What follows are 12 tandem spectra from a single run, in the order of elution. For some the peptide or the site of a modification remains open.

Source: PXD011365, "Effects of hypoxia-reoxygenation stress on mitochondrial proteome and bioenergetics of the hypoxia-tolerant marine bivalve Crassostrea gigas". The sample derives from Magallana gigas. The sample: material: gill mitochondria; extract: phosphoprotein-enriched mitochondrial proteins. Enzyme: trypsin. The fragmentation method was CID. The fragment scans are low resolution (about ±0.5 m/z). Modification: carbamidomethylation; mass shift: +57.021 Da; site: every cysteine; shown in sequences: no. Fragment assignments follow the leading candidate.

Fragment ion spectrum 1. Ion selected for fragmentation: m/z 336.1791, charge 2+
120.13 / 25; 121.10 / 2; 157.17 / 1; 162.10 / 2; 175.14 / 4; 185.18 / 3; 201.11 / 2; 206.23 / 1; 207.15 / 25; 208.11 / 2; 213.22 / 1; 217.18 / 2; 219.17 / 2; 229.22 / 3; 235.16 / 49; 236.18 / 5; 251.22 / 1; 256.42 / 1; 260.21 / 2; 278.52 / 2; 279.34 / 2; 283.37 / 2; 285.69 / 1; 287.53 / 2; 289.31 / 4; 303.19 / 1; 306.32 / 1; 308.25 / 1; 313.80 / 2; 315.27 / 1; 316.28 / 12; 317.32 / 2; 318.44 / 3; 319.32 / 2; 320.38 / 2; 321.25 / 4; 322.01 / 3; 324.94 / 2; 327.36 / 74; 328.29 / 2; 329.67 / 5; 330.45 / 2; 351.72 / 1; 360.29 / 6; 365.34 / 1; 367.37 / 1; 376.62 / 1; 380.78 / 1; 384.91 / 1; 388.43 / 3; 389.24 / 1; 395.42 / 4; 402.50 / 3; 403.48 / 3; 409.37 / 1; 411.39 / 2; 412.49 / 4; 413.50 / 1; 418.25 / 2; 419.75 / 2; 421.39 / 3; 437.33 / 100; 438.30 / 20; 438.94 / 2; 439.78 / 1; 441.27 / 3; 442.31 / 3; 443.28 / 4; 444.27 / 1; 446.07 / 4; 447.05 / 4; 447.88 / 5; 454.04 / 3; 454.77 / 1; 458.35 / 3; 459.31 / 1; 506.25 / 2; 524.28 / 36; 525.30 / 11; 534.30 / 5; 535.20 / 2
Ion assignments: none
Candidate: unidentified

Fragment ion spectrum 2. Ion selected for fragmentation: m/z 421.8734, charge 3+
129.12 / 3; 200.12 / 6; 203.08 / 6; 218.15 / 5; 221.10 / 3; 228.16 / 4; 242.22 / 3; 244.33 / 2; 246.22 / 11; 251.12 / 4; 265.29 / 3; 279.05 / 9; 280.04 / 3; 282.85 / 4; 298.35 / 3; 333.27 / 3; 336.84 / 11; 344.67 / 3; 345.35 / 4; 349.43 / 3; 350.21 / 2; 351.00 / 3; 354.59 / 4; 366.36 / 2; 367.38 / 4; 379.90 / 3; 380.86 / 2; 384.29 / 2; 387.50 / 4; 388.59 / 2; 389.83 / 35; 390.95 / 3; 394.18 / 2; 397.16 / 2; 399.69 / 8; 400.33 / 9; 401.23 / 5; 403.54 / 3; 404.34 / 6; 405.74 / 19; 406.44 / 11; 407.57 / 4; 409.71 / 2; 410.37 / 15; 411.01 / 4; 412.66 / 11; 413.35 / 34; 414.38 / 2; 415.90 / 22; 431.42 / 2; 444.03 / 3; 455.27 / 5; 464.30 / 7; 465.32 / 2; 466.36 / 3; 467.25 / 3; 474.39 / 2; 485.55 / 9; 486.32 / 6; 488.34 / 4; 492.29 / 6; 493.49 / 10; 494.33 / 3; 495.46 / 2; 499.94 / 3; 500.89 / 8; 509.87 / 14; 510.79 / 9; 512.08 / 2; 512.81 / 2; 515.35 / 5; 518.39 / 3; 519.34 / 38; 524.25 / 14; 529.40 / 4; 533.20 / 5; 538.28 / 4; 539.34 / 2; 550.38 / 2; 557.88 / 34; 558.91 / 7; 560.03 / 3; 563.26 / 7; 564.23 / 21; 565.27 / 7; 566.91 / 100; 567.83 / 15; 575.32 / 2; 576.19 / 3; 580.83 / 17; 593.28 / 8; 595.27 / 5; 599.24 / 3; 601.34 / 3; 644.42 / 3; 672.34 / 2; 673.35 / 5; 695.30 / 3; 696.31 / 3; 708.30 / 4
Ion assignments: none
Candidate: unknown

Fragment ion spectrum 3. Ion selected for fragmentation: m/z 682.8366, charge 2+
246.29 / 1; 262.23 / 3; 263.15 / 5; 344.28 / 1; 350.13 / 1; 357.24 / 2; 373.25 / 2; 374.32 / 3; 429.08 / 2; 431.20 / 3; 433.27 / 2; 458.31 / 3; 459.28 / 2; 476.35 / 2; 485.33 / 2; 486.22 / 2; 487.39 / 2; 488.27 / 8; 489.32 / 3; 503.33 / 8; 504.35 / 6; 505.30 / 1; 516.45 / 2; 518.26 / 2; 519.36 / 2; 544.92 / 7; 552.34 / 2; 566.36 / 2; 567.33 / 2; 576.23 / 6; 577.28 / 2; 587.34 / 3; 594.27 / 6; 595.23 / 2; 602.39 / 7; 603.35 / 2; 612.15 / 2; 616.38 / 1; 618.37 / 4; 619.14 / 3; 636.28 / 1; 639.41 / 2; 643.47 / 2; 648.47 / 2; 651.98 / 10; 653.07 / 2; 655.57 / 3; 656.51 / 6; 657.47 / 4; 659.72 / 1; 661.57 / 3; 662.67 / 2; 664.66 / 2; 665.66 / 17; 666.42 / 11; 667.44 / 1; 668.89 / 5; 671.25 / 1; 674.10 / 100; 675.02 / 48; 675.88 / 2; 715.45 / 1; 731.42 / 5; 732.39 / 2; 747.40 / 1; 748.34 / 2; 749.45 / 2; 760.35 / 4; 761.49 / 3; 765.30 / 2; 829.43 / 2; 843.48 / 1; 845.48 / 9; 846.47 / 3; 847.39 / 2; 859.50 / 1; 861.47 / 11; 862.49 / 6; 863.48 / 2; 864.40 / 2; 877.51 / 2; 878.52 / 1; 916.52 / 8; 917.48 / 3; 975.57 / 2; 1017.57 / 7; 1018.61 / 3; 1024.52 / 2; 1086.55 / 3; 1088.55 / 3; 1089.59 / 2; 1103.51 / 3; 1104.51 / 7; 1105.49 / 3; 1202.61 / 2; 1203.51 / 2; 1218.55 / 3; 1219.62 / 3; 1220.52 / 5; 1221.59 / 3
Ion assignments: 262.23 = y2, 488.27 = y4, 760.35 = y7, 861.47 = y8, 1088.55 = y11, 877.51 = b9, 1103.51 = b11, 486.22 = b5-H2O, 587.34 = b6-H2O, 731.42 = b8-H2O, 1086.55 = b11-NH3, 674.10 = precursor-H2O(2+), 489.32 = y4 13C, 732.39 = b8-H2O 13C, 761.49 = y7 13C, 862.49 = y8 13C, 878.52 = b9 13C, 1089.59 = y11 13C
Candidate: EFGGITSGKPEDK
Confidence: 0.95
Could also be: nothing close

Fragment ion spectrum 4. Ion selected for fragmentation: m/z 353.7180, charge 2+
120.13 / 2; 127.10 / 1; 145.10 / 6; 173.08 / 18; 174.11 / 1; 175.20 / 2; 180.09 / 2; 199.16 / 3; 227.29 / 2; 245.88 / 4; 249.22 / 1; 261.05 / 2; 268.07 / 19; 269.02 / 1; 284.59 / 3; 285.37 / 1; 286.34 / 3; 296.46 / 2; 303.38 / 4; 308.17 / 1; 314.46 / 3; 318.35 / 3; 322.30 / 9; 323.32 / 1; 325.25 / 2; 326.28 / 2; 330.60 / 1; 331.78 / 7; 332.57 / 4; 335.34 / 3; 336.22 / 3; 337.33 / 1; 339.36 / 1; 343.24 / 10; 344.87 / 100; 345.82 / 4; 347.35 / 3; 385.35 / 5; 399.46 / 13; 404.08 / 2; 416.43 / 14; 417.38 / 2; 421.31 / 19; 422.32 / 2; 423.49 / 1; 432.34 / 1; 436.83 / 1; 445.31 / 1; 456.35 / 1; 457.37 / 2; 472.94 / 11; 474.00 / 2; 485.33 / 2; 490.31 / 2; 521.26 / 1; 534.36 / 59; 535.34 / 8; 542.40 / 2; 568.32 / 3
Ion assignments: none
Candidate: no peptide assigned

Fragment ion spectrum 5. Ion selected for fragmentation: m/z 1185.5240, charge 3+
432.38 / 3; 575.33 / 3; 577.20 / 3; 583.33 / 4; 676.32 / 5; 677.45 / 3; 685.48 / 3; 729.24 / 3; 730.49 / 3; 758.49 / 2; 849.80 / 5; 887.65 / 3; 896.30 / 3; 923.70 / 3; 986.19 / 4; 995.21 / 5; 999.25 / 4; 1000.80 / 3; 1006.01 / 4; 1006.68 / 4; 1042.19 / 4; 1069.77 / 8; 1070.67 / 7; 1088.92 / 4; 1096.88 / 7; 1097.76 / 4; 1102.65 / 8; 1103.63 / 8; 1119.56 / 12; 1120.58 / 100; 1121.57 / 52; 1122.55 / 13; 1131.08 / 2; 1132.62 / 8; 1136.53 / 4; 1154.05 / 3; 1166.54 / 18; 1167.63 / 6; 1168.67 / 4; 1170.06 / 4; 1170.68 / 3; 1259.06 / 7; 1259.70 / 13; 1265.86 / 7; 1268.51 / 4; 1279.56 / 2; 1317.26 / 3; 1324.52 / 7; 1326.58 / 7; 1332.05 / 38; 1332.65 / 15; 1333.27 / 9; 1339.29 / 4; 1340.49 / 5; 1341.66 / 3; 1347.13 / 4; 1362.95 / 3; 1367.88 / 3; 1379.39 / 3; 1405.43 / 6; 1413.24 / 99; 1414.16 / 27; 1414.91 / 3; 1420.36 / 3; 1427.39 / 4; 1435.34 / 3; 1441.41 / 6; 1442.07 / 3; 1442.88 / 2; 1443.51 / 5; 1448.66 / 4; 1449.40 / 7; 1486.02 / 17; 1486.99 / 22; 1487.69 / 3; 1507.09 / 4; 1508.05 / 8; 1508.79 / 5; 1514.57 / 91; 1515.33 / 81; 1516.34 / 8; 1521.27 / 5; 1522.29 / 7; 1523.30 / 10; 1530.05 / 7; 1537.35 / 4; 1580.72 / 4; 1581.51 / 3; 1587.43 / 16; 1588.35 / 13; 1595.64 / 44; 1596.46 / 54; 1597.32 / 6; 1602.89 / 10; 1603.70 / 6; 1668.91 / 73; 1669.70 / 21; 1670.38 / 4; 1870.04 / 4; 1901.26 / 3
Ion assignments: none
Candidate: unidentified

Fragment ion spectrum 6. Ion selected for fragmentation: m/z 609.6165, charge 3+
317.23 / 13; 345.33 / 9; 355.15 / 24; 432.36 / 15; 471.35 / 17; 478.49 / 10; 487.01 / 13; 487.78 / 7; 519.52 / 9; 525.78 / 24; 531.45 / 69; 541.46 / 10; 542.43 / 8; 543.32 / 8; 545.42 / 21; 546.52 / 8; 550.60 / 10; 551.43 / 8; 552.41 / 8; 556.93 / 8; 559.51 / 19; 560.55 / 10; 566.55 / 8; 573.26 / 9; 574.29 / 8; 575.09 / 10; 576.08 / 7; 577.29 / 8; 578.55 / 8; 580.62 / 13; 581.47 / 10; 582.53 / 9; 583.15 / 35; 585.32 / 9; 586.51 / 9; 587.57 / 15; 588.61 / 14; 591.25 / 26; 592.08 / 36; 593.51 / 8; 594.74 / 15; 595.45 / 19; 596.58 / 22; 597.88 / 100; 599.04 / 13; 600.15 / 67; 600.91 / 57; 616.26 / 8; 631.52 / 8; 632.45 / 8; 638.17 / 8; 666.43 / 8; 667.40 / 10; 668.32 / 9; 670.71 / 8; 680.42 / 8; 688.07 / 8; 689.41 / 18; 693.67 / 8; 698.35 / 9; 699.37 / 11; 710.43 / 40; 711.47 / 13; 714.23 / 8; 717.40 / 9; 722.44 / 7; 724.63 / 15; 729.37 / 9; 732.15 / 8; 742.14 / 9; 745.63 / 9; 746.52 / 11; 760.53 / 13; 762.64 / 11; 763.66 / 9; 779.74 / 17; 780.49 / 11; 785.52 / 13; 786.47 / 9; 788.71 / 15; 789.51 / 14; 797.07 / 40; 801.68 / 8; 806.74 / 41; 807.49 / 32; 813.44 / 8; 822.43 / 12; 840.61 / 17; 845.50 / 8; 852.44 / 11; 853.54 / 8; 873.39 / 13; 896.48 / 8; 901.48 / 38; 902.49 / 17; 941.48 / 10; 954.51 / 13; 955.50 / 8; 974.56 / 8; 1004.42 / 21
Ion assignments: 345.33 = y3, 432.36 = y4, 595.45 = y5, 710.43 = y6, 873.39 = y7, 746.52 = y12(2+), 797.07 = y13(2+), 840.61 = y14(2+), 954.51 = b8, 698.35 = b11(2+), 742.14 = b12(2+), 689.41 = y11(2+) or b11-H2O(2+), 711.47 = y6 13C, 955.50 = b8 13C
Candidate: FSTNDKNFYDYSGIR
Confidence: 0.99
Could also be: nothing close

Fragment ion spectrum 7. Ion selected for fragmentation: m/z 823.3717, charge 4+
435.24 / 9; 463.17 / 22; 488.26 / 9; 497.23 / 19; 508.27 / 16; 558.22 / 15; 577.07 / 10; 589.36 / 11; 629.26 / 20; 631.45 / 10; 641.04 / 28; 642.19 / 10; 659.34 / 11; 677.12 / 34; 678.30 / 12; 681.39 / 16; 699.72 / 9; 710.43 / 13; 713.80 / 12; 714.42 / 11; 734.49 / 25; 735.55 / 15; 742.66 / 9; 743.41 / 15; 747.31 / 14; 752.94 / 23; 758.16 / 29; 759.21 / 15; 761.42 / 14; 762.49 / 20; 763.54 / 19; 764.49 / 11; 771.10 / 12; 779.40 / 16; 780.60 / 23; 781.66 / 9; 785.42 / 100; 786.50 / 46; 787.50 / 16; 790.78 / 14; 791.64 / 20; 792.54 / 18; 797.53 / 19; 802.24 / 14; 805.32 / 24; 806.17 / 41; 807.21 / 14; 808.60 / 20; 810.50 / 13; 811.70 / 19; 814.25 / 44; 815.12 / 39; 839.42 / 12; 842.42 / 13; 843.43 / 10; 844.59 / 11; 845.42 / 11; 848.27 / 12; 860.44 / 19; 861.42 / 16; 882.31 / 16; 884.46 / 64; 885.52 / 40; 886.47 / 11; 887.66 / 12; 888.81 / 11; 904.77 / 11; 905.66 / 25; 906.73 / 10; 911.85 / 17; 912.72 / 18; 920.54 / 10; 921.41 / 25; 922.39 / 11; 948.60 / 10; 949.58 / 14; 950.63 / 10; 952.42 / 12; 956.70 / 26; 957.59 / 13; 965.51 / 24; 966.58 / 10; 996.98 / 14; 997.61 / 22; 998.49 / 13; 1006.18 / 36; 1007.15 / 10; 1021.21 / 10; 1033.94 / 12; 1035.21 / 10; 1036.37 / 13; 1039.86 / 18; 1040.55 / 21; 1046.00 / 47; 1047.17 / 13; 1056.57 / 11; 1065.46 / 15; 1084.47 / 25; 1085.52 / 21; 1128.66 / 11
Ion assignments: none
Candidate: no reliable match

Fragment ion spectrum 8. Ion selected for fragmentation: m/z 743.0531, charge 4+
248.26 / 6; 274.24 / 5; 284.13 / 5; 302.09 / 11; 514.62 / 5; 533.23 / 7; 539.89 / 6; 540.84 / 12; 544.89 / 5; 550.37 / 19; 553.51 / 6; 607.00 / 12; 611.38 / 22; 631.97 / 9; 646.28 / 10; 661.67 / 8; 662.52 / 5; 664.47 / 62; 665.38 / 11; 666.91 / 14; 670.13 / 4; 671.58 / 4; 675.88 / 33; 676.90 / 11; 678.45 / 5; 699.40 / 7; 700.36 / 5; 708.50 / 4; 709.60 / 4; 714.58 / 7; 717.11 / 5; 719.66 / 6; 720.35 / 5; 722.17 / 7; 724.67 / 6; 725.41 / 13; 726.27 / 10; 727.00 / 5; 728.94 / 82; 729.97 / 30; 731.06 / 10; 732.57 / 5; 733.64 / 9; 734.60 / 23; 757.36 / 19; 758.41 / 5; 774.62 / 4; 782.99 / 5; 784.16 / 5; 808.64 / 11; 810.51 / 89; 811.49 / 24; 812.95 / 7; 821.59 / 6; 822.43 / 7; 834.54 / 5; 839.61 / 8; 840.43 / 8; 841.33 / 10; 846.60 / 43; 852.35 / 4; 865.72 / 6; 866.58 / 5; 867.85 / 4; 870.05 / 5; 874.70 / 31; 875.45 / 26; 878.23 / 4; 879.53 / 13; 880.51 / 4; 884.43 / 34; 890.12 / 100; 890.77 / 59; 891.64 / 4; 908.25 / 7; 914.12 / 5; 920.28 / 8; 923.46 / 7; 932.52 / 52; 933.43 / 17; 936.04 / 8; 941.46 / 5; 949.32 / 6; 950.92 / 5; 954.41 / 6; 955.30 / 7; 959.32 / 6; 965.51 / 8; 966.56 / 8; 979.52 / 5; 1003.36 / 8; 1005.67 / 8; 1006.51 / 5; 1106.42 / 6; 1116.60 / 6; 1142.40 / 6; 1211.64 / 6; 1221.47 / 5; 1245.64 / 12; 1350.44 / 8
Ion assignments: none
Candidate: no reliable match

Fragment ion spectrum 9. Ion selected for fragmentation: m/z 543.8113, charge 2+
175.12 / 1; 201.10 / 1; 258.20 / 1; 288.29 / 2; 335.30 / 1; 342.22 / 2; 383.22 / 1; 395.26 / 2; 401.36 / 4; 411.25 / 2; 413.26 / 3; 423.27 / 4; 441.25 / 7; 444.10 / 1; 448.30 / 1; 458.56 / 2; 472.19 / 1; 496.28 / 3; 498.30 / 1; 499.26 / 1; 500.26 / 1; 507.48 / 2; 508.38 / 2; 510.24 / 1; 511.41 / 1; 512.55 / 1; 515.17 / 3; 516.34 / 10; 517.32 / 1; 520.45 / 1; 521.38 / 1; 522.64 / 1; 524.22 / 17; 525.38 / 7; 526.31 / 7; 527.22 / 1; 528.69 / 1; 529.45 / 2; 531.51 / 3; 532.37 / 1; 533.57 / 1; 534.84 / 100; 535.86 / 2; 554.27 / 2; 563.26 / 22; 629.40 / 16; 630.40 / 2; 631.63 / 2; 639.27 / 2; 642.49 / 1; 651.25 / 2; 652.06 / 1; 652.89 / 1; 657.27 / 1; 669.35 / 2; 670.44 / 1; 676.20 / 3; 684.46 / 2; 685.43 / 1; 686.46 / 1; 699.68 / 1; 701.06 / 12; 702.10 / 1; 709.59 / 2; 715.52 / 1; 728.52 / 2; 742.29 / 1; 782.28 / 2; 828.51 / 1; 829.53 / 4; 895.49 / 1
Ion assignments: 288.29 = y2, 401.36 = y3, 516.34 = y4, 629.40 = y5, 728.52 = y6, 829.53 = y7, 441.25 = b4-NH3, 669.35 = b6-NH3, 534.84 = precursor-H2O(2+), 517.32 = y4 13C, 630.40 = y5 13C, 670.44 = b6-NH3 13C
Candidate: QETVLDLLR
Confidence: 0.98
Could also be: nothing close

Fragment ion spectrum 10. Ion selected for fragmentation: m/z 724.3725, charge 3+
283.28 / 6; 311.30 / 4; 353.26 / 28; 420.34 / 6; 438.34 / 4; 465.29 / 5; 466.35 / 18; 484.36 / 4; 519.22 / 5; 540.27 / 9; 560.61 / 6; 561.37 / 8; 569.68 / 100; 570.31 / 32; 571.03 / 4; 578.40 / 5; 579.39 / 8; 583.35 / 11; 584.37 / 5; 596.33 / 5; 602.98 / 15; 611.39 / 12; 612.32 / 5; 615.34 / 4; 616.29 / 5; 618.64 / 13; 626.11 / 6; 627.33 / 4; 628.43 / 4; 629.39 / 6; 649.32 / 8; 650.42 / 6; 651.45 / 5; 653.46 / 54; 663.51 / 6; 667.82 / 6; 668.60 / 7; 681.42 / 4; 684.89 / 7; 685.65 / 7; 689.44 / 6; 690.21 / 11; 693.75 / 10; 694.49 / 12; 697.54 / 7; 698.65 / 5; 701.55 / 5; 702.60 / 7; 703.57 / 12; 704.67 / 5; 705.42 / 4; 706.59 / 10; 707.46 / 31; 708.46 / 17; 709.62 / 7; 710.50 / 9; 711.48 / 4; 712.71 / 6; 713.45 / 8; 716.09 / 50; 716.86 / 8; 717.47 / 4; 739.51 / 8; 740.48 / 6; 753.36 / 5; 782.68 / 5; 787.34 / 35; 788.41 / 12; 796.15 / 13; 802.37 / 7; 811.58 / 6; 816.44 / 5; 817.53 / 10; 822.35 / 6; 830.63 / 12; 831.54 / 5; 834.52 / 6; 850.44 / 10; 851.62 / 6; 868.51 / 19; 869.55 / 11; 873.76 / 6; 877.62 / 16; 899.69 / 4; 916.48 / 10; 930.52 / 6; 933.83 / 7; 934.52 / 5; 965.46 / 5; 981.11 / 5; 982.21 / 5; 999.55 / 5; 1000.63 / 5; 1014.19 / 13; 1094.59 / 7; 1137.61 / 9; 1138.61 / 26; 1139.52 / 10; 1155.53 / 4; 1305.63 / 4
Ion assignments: none
Candidate: no confident match

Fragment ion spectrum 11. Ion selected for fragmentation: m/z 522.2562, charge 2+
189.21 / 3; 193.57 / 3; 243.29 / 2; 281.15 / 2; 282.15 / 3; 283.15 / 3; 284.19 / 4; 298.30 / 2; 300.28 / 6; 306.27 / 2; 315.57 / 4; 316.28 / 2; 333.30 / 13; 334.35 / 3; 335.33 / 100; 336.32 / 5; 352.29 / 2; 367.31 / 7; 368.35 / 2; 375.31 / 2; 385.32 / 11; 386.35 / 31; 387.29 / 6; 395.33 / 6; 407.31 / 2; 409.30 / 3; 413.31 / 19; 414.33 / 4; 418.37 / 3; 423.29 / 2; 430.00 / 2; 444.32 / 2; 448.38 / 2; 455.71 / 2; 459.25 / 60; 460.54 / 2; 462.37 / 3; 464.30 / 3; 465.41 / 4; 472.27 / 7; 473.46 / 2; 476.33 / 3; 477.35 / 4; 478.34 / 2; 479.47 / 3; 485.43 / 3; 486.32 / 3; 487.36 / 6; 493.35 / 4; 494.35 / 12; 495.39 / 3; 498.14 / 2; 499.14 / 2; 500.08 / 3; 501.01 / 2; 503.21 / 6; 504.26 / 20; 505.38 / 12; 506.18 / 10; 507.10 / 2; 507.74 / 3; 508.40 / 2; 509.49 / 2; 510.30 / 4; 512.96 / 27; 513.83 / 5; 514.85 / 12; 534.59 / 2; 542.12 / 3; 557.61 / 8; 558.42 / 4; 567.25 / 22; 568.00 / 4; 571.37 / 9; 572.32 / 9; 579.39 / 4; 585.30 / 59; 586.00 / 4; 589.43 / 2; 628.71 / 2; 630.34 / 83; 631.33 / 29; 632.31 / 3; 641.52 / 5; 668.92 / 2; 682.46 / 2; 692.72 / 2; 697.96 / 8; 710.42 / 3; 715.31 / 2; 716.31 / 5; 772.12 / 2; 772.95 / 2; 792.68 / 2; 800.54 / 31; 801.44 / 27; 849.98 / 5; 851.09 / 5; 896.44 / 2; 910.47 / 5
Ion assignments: none
Candidate: unidentified

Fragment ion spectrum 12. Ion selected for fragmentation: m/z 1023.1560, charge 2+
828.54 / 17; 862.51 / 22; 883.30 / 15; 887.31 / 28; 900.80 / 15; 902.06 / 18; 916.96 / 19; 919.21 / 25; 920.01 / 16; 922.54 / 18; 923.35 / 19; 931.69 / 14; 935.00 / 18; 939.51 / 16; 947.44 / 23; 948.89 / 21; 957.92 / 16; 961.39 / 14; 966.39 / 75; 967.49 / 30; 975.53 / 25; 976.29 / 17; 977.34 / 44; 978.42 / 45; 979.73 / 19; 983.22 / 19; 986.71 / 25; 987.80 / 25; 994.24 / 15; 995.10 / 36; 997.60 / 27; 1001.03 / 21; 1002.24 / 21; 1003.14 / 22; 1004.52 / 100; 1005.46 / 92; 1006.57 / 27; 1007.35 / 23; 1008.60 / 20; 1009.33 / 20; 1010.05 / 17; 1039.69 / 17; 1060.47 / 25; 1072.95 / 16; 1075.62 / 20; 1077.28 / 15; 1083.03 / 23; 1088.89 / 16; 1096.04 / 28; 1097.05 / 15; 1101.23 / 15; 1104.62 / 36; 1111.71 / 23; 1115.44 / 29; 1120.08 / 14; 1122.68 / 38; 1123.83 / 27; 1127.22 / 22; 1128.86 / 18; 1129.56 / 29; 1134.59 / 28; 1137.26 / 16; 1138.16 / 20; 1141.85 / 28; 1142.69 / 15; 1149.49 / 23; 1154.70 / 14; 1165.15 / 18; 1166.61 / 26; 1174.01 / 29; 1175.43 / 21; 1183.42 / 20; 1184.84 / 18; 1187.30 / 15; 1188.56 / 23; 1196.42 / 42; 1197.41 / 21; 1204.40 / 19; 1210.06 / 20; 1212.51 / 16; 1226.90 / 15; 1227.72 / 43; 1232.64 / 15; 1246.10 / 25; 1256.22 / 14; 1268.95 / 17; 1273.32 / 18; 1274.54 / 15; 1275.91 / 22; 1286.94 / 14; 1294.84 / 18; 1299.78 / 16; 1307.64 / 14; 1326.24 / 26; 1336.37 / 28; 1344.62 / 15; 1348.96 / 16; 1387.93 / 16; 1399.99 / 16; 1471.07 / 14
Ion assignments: none
Candidate: unknown